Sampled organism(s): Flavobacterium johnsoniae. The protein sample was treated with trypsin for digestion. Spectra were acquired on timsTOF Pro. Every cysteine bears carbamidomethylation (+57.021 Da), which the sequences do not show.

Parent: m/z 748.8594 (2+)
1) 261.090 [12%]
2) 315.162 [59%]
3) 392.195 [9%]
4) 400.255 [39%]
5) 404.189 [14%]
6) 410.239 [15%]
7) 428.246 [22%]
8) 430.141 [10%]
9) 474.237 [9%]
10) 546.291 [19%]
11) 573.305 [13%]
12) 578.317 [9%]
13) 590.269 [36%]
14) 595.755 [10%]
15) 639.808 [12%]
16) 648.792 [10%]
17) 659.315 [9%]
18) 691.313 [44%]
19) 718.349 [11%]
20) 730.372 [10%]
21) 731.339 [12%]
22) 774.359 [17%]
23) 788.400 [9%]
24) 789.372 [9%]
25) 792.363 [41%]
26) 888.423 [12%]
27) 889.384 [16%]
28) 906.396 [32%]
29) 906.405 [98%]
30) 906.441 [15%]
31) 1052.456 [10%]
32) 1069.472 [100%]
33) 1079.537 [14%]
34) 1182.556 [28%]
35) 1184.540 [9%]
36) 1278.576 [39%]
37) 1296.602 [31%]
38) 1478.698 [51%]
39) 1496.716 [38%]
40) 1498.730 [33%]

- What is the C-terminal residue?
  That is arginine (R).

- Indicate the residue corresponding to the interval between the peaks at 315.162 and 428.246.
  The two peaks differ by 113.084; this matches leucine or isoleucine (L/I), residue mass 113.084.

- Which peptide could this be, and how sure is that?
  TVNLYNTTWNDR
Match probability: 99%

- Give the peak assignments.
  b3 at 315.162 | a4 at 400.255 | y3 at 404.189 | b4-H2O at 410.239 | b4 at 428.246 | b5-H2O at 573.305 | y4 at 590.269 | y10-H2O++ at 639.808 | y10++ at 648.792 | y5 at 691.313 | y6-H2O at 774.359 | b7-H2O at 788.400 | b7-NH3 at 789.372 | y6 at 792.363 | y7-NH3 at 889.384 | y7 at 906.405 | y8-NH3 at 1052.456 | y8 at 1069.472 | y9 at 1182.556 | y10-H2O at 1278.576 | y10 at 1296.602 | precursor at 1496.716

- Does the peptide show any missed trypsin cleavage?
  None.

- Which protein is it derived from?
  TonB-dependent receptor (BKM63_04855, A0A1J7BY14), residues 699 to 710; number of other genes with the same peptide: 1.

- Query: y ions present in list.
  y3, y4, y5, y6, y7, y8, y9 and y10.

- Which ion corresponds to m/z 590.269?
  It is y4 at m/z 590.269: the last 4 residues (WNDR), charge 1+.